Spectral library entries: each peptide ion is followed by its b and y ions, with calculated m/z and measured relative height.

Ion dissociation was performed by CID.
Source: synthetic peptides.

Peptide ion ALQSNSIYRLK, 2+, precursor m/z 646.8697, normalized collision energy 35
1. 185.128 | 2 = b2
2. 260.197 | 11 = y2
3. 313.187 | 13 = b3
4. 346.726 | 4 = y5++
5. 400.219 | 10 = b4
6. 416.298 | 42 = y3
7. 447.264 | 4 = y7++
8. 490.780 | 6 = y8++
9. 514.262 | 5 = b5
10. 517.275 | 18 = b9++
11. 554.809 | 100 = y9++
12. 573.817 | 5 = b10++
13. 579.361 | 64 = y4
14. 601.294 | 11 = b6
15. 611.351 | 31 = y10++
16. 692.445 | 25 = y5
17. 714.378 | 5 = b7
18. 779.477 | 52 = y6
19. 877.441 | 5 = b8
20. 893.520 | 37 = y7
21. 980.552 | 82 = y8
22. 1033.542 | 29 = b9
23. 1108.611 | 25 = y9
24. 1146.627 | 32 = b10

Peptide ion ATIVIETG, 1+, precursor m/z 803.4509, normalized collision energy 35
1. 286.176 | 3 = b3
2. 385.245 | 23 = b4
3. 419.214 | 7 = y4
4. 498.329 | 41 = b5
5. 518.282 | 7 = y5
6. 627.371 | 57 = b6
7. 631.366 | 3 = y6
8. 728.419 | 100 = b7

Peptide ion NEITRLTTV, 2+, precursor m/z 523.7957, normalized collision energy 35
1. 219.134 | 30 = y2
2. 244.093 | 39 = b2
3. 320.182 | 8 = y3
4. 357.177 | 35 = b3
5. 402.253 | 8 = y7++
6. 414.732 | 5 = b7++
7. 433.266 | 6 = y4
8. 458.225 | 10 = b4
9. 465.256 | 42 = b8++
10. 466.774 | 4 = y8++
11. 589.367 | 11 = y5
12. 614.326 | 11 = b5
13. 690.414 | 68 = y6
14. 727.410 | 20 = b6
15. 803.499 | 100 = y7
16. 828.457 | 54 = b7
17. 929.505 | 8 = b8
18. 932.541 | 1 = y8

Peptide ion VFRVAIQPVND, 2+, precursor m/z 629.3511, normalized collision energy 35
1. 248.088 | 12 = y2
2. 403.245 | 4 = b3
3. 444.209 | 87 = y4
4. 456.277 | 2 = b8++
5. 502.314 | 2 = b4
6. 505.811 | 8 = b9++
7. 562.832 | 24 = b10++
8. 572.267 | 24 = y5
9. 573.351 | 10 = b5
10. 685.352 | 3 = y6
11. 686.435 | 33 = b6
12. 756.389 | 1 = y7
13. 814.493 | 100 = b7
14. 855.457 | 4 = y8
15. 1010.615 | 19 = b9
16. 1011.558 | 9 = y9

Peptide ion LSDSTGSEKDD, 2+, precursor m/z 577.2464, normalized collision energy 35
1. 201.123 | 12 = b2
2. 249.072 | 5 = y2
3. 316.150 | 9 = b3
4. 377.167 | 13 = y3
5. 403.182 | 13 = b4
6. 419.675 | 1 = y8++
7. 453.214 | 4 = b9++
8. 477.188 | 13 = y9++
9. 504.230 | 23 = b5
10. 506.209 | 9 = y4
11. 510.728 | 100 = b10++
12. 520.704 | 19 = y10++
13. 561.251 | 16 = b6
14. 593.241 | 14 = y5
15. 648.284 | 4 = b7
16. 650.263 | 56 = y6
17. 751.310 | 37 = y7
18. 777.326 | 11 = b8
19. 838.342 | 39 = y8
20. 905.421 | 12 = b9
21. 953.369 | 57 = y9
22. 1020.448 | 7 = b10
23. 1040.401 | 16 = y10

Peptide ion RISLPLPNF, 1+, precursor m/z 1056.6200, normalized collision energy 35
1. 357.224 | 11 = b3
2. 377.182 | 41 = y3
3. 470.309 | 15 = b4
4. 490.266 | 10 = y4
5. 567.361 | 8 = b5
6. 587.319 | 33 = y5
7. 680.445 | 45 = b6
8. 700.403 | 4 = y6
9. 777.498 | 29 = b7
10. 787.435 | 2 = y7
11. 891.541 | 100 = b8
12. 900.519 | 14 = y8

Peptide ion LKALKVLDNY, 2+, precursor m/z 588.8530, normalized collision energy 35
1. 182.081 | 3 = y1
2. 242.186 | 16 = b2
3. 296.124 | 9 = y2
4. 313.223 | 6 = b3
5. 376.203 | 26 = y6++
6. 411.151 | 7 = y3
7. 426.307 | 11 = b4
8. 441.295 | 4 = b8++
9. 468.263 | 2 = y8++
10. 498.316 | 22 = b9++
11. 524.235 | 15 = y4
12. 532.311 | 23 = y9++
13. 554.402 | 10 = b5
14. 623.304 | 6 = y5
15. 653.471 | 16 = b6
16. 751.398 | 18 = y6
17. 766.555 | 26 = b7
18. 864.483 | 21 = y7
19. 881.582 | 28 = b8
20. 935.520 | 100 = y8
21. 995.625 | 9 = b9

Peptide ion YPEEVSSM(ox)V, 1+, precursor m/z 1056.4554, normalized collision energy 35
1. 352.154 | 3 = y3
2. 390.166 | 7 = b3
3. 439.186 | 10 = y4
4. 519.209 | 37 = b4
5. 538.254 | 18 = y5
6. 618.277 | 100 = b5
7. 667.297 | 14 = y6
8. 705.309 | 54 = b6
9. 792.341 | 53 = b7
10. 796.339 | 15 = y7
11. 893.392 | 37 = y8
12. 939.376 | 90 = b8

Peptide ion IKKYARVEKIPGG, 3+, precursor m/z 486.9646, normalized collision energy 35
1. 185.644 | 2 = b3++
2. 230.114 | 27 = y3
3. 242.186 | 19 = b2
4. 343.198 | 4 = y4
5. 350.205 | 6 = y7++
6. 370.281 | 4 = b3
7. 380.745 | 6 = b6++
8. 428.256 | 6 = y8++
9. 430.279 | 83 = b7++
10. 463.775 | 10 = y9++
11. 471.293 | 6 = y5
12. 494.801 | 4 = b8++
13. 545.306 | 19 = y10++
14. 558.848 | 8 = b9++
15. 600.335 | 4 = y6
16. 609.354 | 100 = y11++
17. 615.390 | 33 = b10++
18. 663.916 | 2 = b11++
19. 673.401 | 33 = y12++
20. 692.427 | 15 = b12++
21. 699.404 | 6 = y7
22. 859.551 | 10 = b7
23. 988.594 | 15 = b8

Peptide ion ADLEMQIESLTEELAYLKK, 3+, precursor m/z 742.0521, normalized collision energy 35
1. 300.155 | 2 = b3
2. 429.198 | 4 = b4
3. 560.238 | 3 = b5
4. 647.866 | 3 = y11++
5. 688.297 | 2 = b6
6. 712.388 | 10 = y12++
7. 768.930 | 16 = y13++
8. 801.381 | 2 = b7
9. 832.959 | 31 = y14++
10. 898.479 | 100 = y15++
11. 963.000 | 55 = y16++
12. 993.562 | 1 = y8
13. 1019.542 | 31 = y17++
14. 1077.056 | 4 = y18++